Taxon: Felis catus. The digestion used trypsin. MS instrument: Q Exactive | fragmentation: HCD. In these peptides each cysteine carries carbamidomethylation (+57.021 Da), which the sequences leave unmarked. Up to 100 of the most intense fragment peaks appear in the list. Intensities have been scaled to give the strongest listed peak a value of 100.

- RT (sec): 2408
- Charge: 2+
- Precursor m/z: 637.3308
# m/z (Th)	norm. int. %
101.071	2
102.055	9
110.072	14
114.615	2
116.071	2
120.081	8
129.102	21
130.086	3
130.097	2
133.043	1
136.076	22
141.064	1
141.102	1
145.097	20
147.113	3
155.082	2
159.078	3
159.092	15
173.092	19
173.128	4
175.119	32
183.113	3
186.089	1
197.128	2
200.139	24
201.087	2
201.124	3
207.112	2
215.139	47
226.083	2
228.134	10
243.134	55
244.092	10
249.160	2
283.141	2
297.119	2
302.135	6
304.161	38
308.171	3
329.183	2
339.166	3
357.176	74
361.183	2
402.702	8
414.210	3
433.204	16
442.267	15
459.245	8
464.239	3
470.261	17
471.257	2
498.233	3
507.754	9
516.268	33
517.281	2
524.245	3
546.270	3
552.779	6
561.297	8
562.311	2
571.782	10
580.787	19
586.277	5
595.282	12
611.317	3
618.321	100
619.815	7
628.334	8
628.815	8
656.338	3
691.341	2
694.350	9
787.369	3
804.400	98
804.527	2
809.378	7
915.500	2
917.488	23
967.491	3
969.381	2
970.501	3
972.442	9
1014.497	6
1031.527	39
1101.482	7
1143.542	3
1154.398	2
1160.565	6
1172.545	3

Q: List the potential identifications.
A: LENLWGKEER
Confidence: confident

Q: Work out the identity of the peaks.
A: 175.119 is y1 +R; 304.161 is y2 +E; 433.204 is y3 +E; 561.297 is y4 +K; 618.321 is y5 +G; 804.400 is y6 +W; 402.702 is y6++; 917.488 is y7 +L; 459.245 is y7++; 1031.527 is y8 +N; 516.268 is y8++; 1160.565 is y9 +E; 580.787 is y9++; 243.134 is b2 +LE; 357.176 is b3 +N; 470.261 is b4 +L; 656.338 is b5 +W; 970.501 is b8 +GKE; 787.369 is y6-NH3; 1014.497 is y8-NH3; 507.754 is y8-NH3++; 1143.542 is y9-NH3; 571.782 is y9-H2O++; 339.166 is b3-H2O; 215.139 is a2; 329.183 is a3; 442.267 is a4; 628.815 is precursor-NH3++; 200.139 is internal NL-CO; 226.083 is internal EN-H2O; 228.134 is internal NL; 244.092 is internal EN; 102.055 is E immonium; 159.092 is W immonium
Looks chimeric with: TAEYDVAYGER (2+), giving 173.092 is b2; 302.135 is b3; 361.183 is y3; 524.245 is y4; 595.282 is y5; 694.350 is y6; 809.378 is y7; 972.442 is y8; 1101.482 is y9